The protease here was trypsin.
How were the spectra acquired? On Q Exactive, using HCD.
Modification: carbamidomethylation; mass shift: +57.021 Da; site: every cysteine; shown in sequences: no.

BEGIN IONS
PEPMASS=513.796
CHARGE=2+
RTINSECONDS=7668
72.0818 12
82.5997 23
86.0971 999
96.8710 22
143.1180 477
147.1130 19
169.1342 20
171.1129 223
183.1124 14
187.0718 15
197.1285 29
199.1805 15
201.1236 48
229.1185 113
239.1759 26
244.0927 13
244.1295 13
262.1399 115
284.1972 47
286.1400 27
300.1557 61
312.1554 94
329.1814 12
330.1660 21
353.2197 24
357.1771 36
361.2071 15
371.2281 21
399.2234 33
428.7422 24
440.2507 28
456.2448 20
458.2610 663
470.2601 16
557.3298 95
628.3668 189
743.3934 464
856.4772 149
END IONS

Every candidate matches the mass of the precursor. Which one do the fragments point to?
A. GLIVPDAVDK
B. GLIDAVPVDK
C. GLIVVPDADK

The answer is B. b and y ions that find a matching peak: 8 for A, 13 for B and 7 for C.

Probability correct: 99%
Peak assignments: immonium V (72.0818), immonium L/I (86.0971), a2 (143.1180), y1 (147.1130), int(VP-CO) (169.1342), b2 (171.1129), int(DA) (187.0718), int(VP) (197.1285), int(ID-CO) (201.1236), int(ID) (229.1185), y2-H2O (244.1295), y2 (262.1399), b3 (284.1972), int(DAV) (286.1400), int(IDA) (300.1557), int(PVD) (312.1554), y3 (361.2071), a4 (371.2281), b4 (399.2234), y8(2+) (428.7422), y4-H2O (440.2507), y4 (458.2610), b5 (470.2601), y5 (557.3298), y6 (628.3668), y7 (743.3934), y8 (856.4772)